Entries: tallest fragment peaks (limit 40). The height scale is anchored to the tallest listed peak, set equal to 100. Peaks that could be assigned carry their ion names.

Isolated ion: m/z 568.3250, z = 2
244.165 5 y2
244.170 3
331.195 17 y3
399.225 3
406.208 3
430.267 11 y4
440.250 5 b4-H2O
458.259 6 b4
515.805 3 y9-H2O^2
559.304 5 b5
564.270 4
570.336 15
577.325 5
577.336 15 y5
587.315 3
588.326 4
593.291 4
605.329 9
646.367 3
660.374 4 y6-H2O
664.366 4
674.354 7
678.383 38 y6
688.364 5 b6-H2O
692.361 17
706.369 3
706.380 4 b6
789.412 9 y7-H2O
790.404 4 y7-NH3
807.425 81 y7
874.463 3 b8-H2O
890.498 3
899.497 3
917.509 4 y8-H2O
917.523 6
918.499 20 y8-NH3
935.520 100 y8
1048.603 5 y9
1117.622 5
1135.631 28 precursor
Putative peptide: SIKETFVSPK
ID confidence: very high, 99%
Other possibilities: none
Mods: none; Error: +6.1 ppm; Matched intensity: 78%; Backbone bonds with an ion: 8 of 9; Organism: Chryseobacterium nematophagum; Measured neutral mass: 1134.635 Da; Residues the ladder does not order: P9-K10

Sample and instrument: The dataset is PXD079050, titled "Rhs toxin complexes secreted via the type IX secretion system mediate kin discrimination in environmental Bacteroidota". Sample species: Chryseobacterium nematophagum. Sample conditions: material: culture supernatant (secreted proteins); genotype: wild type; time: overnight culture; extract: TCA precipitation. Digestion enzyme: trypsin. Analysis was carried out on timsTOF HT.